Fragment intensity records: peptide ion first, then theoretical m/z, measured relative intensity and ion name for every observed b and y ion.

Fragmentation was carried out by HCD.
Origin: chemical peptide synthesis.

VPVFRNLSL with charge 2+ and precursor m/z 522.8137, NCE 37
132.102; 14% [y1+]
197.128; 29% [b2+]
219.134; 15% [y2+]
296.197; 2% [b3+]
473.279; 12% [y8++]
599.366; 1% [b5+]
602.362; 13% [y5+]
713.409; 4% [b6+]
749.430; 100% [y6+]
826.493; 1% [b7+]
848.499; 90% [y7+]
913.525; 2% [b8+]
945.552; 55% [y8+]

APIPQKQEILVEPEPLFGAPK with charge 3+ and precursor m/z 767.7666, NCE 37
147.113; 16% [y1+]
169.097; 91% [b2+]
244.166; 66% [y2+]
282.181; 37% [b3+]
315.203; 10% [y3+]
365.218; 14% [y7++]
372.224; 32% [y4+]
379.234; 4% [b4+]
446.748; 13% [b8++]
478.266; 7% [y9++]
503.290; 9% [b9++]
507.293; 10% [b5+]
519.293; 35% [y5+]
559.832; 3% [b10++]
632.377; 8% [y6+]
635.388; 4% [b6+]
729.429; 100% [y7+]
763.446; 6% [b7+]
858.472; 7% [y8+]
892.489; 25% [b8+]
955.525; 66% [y9+]
1005.573; 18% [b9+]
1084.567; 15% [y10+]
1118.657; 7% [b10+]
1183.636; 9% [y11+]
1296.720; 3% [y12+]

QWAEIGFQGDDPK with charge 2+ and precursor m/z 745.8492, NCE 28
147.113; 5% [y1+]
244.166; 100% [y2+]
315.145; 15% [b2+]
359.193; 5% [y3+]
386.182; 12% [b3+]
474.219; 2% [y4+]
488.740; 4% [y9++]
515.225; 9% [b4+]
531.241; 16% [y5+]
628.309; 4% [b5+]
659.299; 13% [y6+]
806.368; 15% [y7+]
863.389; 93% [y8+]
976.473; 38% [y9+]
1105.516; 20% [y10+]
1176.553; 45% [y11+]
1247.533; 4% [b11+]

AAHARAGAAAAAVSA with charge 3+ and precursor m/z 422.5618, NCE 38
143.081; 11% [b2+]
177.087; 60% [y2+]
280.140; 6% [b3+]
318.172; 15% [b7++]
351.178; 4% [b4+]
353.691; 52% [b8++]
389.209; 95% [b9++]
424.728; 100% [b10++]
460.246; 31% [b11++]
507.279; 3% [b5+]
635.337; 4% [b7+]
706.374; 10% [b8+]
777.411; 25% [b9+]
848.449; 29% [b10+]
919.486; 21% [b11+]
990.523; 14% [b12+]

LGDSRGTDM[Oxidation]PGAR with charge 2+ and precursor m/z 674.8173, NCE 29
175.119; 10% [y1+]
400.230; 8% [y4+]
529.273; 4% [b5+]
532.251; 100% [y10++]
547.266; 43% [y5+]
552.243; 2% [b11++]
589.765; 4% [y11++]
802.369; 69% [b8+]
820.362; 5% [y8+]
949.404; 5% [b9+]

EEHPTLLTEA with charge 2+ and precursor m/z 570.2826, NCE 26
219.098; 23% [y2+]
259.092; 3% [b2+]
320.145; 32% [y3+]
354.172; 2% [b6++]
396.151; 20% [b3+]
410.714; 7% [b7++]
433.229; 3% [y4+]
461.237; 12% [b8++]
525.759; 7% [b9++]
594.252; 6% [b5+]
707.336; 46% [b6+]
820.420; 100% [b7+]
921.468; 65% [b8+]
1050.510; 16% [b9+]

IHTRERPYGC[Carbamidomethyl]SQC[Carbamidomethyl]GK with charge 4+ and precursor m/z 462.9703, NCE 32
147.113; 7% [y1+]
204.134; 9% [y2+]
246.615; 1% [y4++]
251.150; 9% [b2+]
290.131; 1% [y5++]
364.165; 17% [y3+]
370.865; 1% [b9+++]
397.225; 1% [b6++]
424.208; 2% [b10+++]
453.219; 1% [b11+++]
492.223; 3% [y4+]
495.905; 1% [b12+++]
527.283; 1% [b8++]
533.577; 27% [y13+++]
549.249; 9% [b13+++]
555.794; 8% [b9++]
568.256; 5% [b14+++]
579.255; 100% [y5+]
579.263; 100% [y14+++]
606.766; 1% [y10++]
635.809; 9% [b10++]
679.325; 7% [b11++]
739.286; 1% [y6+]
743.354; 5% [b12++]

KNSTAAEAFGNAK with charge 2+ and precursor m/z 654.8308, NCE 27
147.113; 21% [y1+]
218.150; 17% [y2+]
243.145; 24% [b2+]
330.177; 10% [b3+]
332.193; 8% [y3+]
387.193; 1% [b8++]
389.214; 27% [y4+]
431.225; 9% [b4+]
502.262; 16% [b5+]
536.283; 26% [y5+]
546.259; 5% [b11++]
573.299; 14% [b6+]
581.778; 13% [b12++]
590.783; 3% [y12++]
607.320; 40% [y6+]
702.342; 19% [b7+]
736.362; 28% [y7+]
773.379; 16% [b8+]
807.400; 50% [y8+]
878.437; 42% [y9+]
920.447; 14% [b9+]
977.469; 6% [b10+]
979.484; 31% [y10+]
1066.516; 73% [y11+]
1091.512; 11% [b11+]
1162.549; 20% [b12+]
1180.559; 100% [y12+]

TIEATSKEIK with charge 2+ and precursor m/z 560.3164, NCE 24
147.113; 9% [y1+]
215.139; 40% [b2+]
260.197; 25% [y2+]
344.182; 11% [b3+]
389.239; 2% [y3+]
415.219; 5% [b4+]
453.251; 39% [y8++]
509.793; 10% [y9++]
604.366; 7% [y5+]
705.414; 13% [y6+]
776.451; 26% [y7+]
860.436; 22% [b8+]
905.494; 100% [y8+]
973.520; 9% [b9+]

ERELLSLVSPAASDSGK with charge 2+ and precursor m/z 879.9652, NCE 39
147.113; 58% [y1+]
204.134; 52% [y2+]
286.151; 18% [b2+]
291.166; 100% [y3+]
406.193; 19% [y4+]
415.194; 12% [b3+]
493.225; 41% [y5+]
528.278; 7% [b4+]
562.819; 6% [b10++]
564.262; 17% [y6+]
635.299; 10% [y7+]
641.362; 14% [b5+]
728.394; 31% [b6+]
732.352; 33% [y8+]
819.384; 14% [y9+]
841.478; 46% [b7+]
940.546; 31% [b8+]
1027.578; 32% [b9+]
1266.705; 7% [b12+]
1468.764; 19% [b14+]

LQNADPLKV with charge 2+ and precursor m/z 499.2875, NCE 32
118.086; 11% [y1+]
242.150; 55% [b2+]
246.181; 60% [y2+]
356.193; 9% [b3+]
427.230; 5% [b4+]
456.318; 100% [y4+]
542.257; 7% [b5+]
571.345; 10% [y5+]
642.382; 12% [y6+]
756.425; 90% [y7+]
884.484; 14% [y8+]

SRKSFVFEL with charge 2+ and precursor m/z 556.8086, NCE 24
132.102; 9% [y1+]
244.140; 2% [b2+]
261.145; 7% [y2+]
372.235; 3% [b3+]
408.213; 13% [y3+]
426.740; 16% [b7++]
459.267; 2% [b4+]
491.261; 100% [b8++]
606.336; 7% [b5+]
705.404; 36% [b6+]
852.473; 41% [b7+]
981.515; 11% [b8+]

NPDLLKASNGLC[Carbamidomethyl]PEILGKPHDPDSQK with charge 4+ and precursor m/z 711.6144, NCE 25
147.113; 5% [y1+]
212.103; 8% [b2+]
327.130; 2% [b3+]
362.203; 5% [y3+]
440.214; 6% [b4+]
462.215; 4% [y8++]
505.767; 4% [b10++]
520.939; 48% [y14+++]
553.298; 8% [b5+]
554.773; 7% [y10++]
562.309; 10% [b11++]
574.282; 48% [y15+++]
574.283; 48% [y5+]
611.315; 10% [y11++]
630.984; 7% [y17+++]
642.324; 14% [b12++]
667.857; 10% [y12++]
668.998; 3% [y18+++]
681.393; 3% [b6+]
721.688; 4% [y20+++]
732.378; 7% [y13++]
764.386; 7% [y21+++]
780.904; 100% [y14++]
802.081; 6% [y22+++]
839.776; 3% [y23+++]
860.920; 30% [y15++]
868.456; 5% [b16++]
878.118; 4% [y24+++]
923.422; 10% [y8+]
945.973; 7% [y17++]
1010.527; 5% [b10+]
1123.611; 7% [b11+]
1283.641; 3% [b12+]

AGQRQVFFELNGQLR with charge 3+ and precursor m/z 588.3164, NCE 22
175.119; 5% [y1+]
271.146; 2% [b5++]
288.203; 6% [y2+]
294.167; 2% [y5++]
320.680; 10% [b6++]
350.709; 11% [y6++]
394.214; 27% [b7++]
415.230; 6% [y7++]
416.262; 4% [y3+]
467.748; 27% [b8++]
473.283; 37% [y4+]
488.764; 17% [y8++]
532.270; 81% [b9++]
541.284; 5% [b5+]
562.298; 6% [y9++]
587.326; 100% [y5+]
640.353; 31% [b6+]
645.833; 14% [b11++]
674.344; 6% [b12++]
700.410; 55% [y6+]
738.373; 2% [b13++]
753.912; 2% [y12++]
787.421; 42% [b7+]
794.915; 2% [b14++]
829.453; 36% [y7+]
934.489; 14% [b8+]
976.521; 30% [y8+]
1063.532; 27% [b9+]
1123.589; 4% [y9+]